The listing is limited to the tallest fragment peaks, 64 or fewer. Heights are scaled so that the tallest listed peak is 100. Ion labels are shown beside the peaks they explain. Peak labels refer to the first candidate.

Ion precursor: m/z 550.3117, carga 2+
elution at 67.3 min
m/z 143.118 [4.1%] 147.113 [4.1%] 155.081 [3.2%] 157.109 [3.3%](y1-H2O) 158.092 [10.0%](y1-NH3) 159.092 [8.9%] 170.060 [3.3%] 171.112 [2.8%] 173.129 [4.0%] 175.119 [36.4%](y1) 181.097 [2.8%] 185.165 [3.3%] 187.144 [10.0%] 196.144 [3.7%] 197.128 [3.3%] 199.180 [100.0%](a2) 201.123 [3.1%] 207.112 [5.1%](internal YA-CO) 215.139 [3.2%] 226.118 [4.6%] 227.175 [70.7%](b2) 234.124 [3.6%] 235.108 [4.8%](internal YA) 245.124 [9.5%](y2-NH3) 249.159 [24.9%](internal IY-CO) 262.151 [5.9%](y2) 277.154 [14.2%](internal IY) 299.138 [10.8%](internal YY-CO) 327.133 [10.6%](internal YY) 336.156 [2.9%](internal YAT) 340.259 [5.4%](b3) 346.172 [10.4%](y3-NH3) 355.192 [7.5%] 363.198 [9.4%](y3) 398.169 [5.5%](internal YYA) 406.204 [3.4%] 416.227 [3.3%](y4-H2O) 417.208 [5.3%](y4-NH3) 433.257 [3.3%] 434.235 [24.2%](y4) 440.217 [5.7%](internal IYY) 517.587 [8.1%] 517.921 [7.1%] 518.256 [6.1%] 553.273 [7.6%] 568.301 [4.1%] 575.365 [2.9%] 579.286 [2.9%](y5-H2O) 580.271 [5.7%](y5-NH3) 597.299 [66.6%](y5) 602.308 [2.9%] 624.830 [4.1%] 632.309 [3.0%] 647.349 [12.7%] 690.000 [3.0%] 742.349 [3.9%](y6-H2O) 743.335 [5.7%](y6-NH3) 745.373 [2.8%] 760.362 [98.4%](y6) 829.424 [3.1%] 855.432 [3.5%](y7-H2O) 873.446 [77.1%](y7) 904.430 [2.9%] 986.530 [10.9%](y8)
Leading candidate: LLIYYATSR (99%)
Modified residues: none; Chemical formula: C52H82N12O14; Monoisotopic mass: 1098.6073 Da; Matched intensity: 81%; Bonds covered: 8 of 8; Observed mass: 1098.609 Da; Residues the ladder does not order: none

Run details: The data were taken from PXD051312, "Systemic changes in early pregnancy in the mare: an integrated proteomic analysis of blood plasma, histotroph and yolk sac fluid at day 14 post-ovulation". Species sampled: Equus caballus. Proteins were proteolysed with trypsin. Spectra were acquired by HCD fragmentation.